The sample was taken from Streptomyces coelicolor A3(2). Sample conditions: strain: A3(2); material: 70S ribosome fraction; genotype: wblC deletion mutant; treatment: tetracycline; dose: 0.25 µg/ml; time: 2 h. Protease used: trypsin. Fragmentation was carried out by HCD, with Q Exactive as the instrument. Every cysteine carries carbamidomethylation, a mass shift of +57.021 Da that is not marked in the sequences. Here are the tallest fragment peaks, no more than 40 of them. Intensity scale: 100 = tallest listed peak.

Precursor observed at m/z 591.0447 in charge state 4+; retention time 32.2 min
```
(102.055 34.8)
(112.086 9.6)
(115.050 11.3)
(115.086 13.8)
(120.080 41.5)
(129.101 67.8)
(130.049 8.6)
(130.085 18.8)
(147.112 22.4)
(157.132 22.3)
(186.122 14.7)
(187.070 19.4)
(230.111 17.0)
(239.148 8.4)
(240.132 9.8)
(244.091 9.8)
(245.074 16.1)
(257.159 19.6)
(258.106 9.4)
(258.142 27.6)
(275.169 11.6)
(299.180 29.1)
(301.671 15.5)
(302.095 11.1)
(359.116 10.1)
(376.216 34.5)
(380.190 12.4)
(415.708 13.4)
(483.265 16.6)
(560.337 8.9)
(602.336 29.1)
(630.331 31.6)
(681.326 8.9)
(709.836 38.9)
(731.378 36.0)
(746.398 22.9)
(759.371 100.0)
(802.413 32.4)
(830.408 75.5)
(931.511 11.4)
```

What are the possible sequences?
AARPSFEAIGGEDEGKGEAITQK
Match confidence: high

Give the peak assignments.
102.055 [Imm-E]; 112.086 [Imm-R-NH3]; 115.050 [int GG]; 115.086 [a2]; 120.080 [Imm-F]; 129.101 [y1-H2O]; 130.085 [y1-NH3]; 147.112 [y1]; 186.122 [int GK]; 187.070 [int GE]; 230.111 [int TQ]; 244.091 [int GGE]; 245.074 [int ED]; 257.159 [y2-H2O]; 258.106 [int GEA]; 258.142 [y2-NH3]; 275.169 [y2]; 299.180 [b3]; 302.095 [int GED]; 359.116 [int GGED]; 376.216 [y3]; 380.190 [b7++]; 415.708 [b8++]; 483.265 [b5]; 560.337 [y5]; 602.336 [a6]; 630.331 [b6]; 681.326 [y13++]; 709.836 [y14++]; 731.378 [a7]; 746.398 [y7]; 759.371 [b7]; 802.413 [a8]; 830.408 [b8]; 931.511 [y9]

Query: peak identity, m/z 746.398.
m/z 746.398 = y7; the last 7 residues (GEAITQK), charge 1+.

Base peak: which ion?
The peak at m/z 759.371 comes from b7, that is, the first 7 residues (AARPSFE), charge 1+.